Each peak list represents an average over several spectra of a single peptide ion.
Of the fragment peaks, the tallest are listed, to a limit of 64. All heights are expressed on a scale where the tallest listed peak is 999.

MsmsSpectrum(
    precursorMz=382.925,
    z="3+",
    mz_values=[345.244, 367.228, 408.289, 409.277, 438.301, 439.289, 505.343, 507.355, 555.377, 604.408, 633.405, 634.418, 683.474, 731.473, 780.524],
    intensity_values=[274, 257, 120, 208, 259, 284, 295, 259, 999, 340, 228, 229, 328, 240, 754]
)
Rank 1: GVLPPKPIVVK [99%]
Modifications: none | Calculated mass: 1145.7536 Da | Backbone bonds with an ion: 5 of 10 | Order not shown by the fragments: G1-L3, P7-I8, V9-K11
What each peak is: {"y(3)": 345.244, "y(5)": 555.377, "y(6)": 683.474, "y(7)": 780.524, "y(8)++": 439.289, "b(4)": 367.228, "int PIVV": 409.277, "int KPIV": 438.301, "int PKPIVV": 634.418}

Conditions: Material from Zea mays was analysed. Peptide fragmentation: CID.